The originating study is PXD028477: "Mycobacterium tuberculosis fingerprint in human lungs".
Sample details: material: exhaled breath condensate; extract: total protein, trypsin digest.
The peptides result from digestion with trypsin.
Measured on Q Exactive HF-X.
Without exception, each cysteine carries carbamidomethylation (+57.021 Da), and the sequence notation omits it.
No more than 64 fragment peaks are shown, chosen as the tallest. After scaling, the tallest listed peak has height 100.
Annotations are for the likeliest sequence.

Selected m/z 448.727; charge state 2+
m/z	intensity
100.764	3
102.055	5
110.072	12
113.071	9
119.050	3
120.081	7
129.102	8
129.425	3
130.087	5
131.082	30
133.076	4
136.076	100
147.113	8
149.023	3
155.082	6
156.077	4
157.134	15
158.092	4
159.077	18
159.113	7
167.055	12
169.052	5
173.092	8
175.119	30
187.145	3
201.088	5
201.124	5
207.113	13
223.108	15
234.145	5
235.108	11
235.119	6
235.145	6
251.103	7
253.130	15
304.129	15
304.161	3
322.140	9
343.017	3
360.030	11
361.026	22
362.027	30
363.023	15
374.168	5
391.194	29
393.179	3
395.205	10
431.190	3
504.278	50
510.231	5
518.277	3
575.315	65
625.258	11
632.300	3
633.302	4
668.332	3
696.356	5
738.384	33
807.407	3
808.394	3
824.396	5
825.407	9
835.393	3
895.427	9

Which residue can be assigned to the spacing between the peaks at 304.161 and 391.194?
Here the gap is 87.033, a match for serine (S) with its residue mass of 87.032.

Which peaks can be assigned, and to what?
y1: 175.119
y2: 304.161
y3: 391.194
y4: 504.278
y5: 575.315
y6: 738.384
y7: 825.407
b2: 159.077
b3: 322.140
b4: 393.179
y1-NH3: 158.092
y3-NH3: 374.168
y7-H2O: 807.407
b3-H2O: 304.129
a2: 131.082
int LS: 201.124
int YA-CO: 207.113
int SY-CO: 223.108
int YA: 235.108
int SY: 251.103
immonium E: 102.055
immonium Y: 136.076

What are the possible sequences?
ASYALSER
Confidence in the match: very strong

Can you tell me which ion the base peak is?
m/z 136.076 is due to immonium Y, that is, the immonium ion of tyrosine.

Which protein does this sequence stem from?
Probable acyl-CoA dehydrogenase FadE25 (fadE25, P9WQG1, Mycobacterium tuberculosis), residues 130 to 137.

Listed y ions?
y1, y2, y3, y4, y5, y6 and y7.

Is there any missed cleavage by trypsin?
No missed cleavages.